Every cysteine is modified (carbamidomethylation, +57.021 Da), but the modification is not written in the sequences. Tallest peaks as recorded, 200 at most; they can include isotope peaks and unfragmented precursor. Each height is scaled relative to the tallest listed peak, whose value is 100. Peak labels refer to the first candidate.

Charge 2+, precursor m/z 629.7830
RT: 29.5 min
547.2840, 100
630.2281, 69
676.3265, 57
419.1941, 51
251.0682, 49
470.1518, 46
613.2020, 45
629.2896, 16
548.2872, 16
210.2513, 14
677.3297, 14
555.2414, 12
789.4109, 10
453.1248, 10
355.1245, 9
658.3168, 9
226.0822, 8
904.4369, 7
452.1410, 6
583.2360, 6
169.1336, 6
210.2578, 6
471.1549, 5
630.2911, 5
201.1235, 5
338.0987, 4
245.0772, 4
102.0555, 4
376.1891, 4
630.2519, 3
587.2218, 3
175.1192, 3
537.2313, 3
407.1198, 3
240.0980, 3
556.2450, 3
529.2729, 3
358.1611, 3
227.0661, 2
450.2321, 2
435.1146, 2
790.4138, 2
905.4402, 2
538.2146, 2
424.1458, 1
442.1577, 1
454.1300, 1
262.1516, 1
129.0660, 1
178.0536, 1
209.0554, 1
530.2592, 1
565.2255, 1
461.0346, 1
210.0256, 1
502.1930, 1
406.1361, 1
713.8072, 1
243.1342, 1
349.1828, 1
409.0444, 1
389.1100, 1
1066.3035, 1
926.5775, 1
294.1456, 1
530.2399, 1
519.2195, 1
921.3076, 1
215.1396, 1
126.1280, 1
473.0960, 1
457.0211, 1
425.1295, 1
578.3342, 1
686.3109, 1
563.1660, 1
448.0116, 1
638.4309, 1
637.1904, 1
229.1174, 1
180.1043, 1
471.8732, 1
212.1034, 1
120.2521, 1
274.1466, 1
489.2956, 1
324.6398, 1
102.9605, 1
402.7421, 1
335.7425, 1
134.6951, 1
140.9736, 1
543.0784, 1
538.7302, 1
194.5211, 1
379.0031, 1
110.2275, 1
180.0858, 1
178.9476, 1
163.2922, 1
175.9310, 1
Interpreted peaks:
175.1192: y1 +R
262.1516: y2 +S
349.1828: y3 +S
450.2321: y4 +T
547.2840: y5 +P
274.1466: y5^2
676.3265: y6 +E
789.4109: y7 +I
904.4369: y8 +D
226.0822: b2 +[Gln->pyro-Glu]-QN
355.1245: b3 +E
470.1518: b4 +D
583.2360: b5 +I
529.2729: y5-H2O
530.2592: y5-NH3
658.3168: y6-H2O
209.0554: b2-NH3
338.0987: b3-NH3
452.1410: b4-H2O
453.1248: b4-NH3
565.2255: b5-H2O
442.1577: a4
555.2414: a5
201.1235: DI-CO internal
215.1396: IE-CO internal
227.0661: ED-H2O internal
229.1174: DI internal
243.1342: IE internal
245.0772: ED internal
358.1611: EDI internal
102.0555: Imm-E
454.1300: b4-NH3+i
471.1549: b4+i
548.2872: y5+i
556.2450: a5+i
677.3297: y6+i
790.4138: y7+i
905.4402: y8+i
Possible peptides:
1. [Gln->pyro-Glu]-QNEDIEPTSSR (99%)
PTMs: cyclisation to pyroglutamate on the N-terminus
Molecular formula: C50H79N15O23
Calculated mass: 1257.5473 Da
Mass error: +3.3 ppm
Matched intensity: 53%
Cleavages seen: 9 of 10
Species: Homo sapiens
Observed mass: 1257.551 Da

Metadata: The specimen is from Homo sapiens. Sample conditions: strain: U2OS; material: cells; method: Q Exactive HF; fraction: F0. The digesting enzyme was trypsin. The method of fragmentation was HCD.